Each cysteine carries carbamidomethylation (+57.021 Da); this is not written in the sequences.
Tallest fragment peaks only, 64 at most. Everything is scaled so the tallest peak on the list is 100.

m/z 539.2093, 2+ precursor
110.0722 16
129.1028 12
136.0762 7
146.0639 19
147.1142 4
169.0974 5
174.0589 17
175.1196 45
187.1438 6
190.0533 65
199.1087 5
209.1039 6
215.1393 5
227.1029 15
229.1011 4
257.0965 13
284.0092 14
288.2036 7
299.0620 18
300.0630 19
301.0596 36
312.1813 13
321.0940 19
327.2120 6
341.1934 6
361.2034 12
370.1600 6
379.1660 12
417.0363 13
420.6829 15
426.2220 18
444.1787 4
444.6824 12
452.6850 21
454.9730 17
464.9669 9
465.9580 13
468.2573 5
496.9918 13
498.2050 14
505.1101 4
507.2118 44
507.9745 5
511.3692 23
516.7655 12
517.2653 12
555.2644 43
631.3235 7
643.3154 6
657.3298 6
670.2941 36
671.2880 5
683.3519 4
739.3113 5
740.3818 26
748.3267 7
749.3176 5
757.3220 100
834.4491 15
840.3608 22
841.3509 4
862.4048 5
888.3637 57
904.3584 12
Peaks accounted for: 110.0722 [Imm-H], 146.0639 [a1], 174.0589 [b1], 175.1196 [y1], 257.0965 [b2-CH4SO], 312.1813 [y2], 321.0940 [b2], 370.1600 [y6-H2O^2], 379.1660 [y6^2], 420.6829 [y7-CH4SO^2], 426.2220 [y3], 452.6850 [y7^2], 507.2118 [p-CH4SO^2], 555.2644 [y4], 670.2941 [y5], 739.3113 [y6-H2O], 757.3220 [y6], 840.3608 [y7-CH4SO], 904.3584 [y7]
Match: [Acetyl]-MM[Oxidation]SDENHR, weak, 50% or [Acetyl]-M[Oxidation]MSDENHR, weak, 45%
Protein: DDB1- and CUL4-associated factor 15 (DCAF15, Q66K64) | Protein's organism: Homo sapiens | Observed mass: 1076.404 Da

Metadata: Sample source (organism): Homo sapiens. Dissociation method: HCD.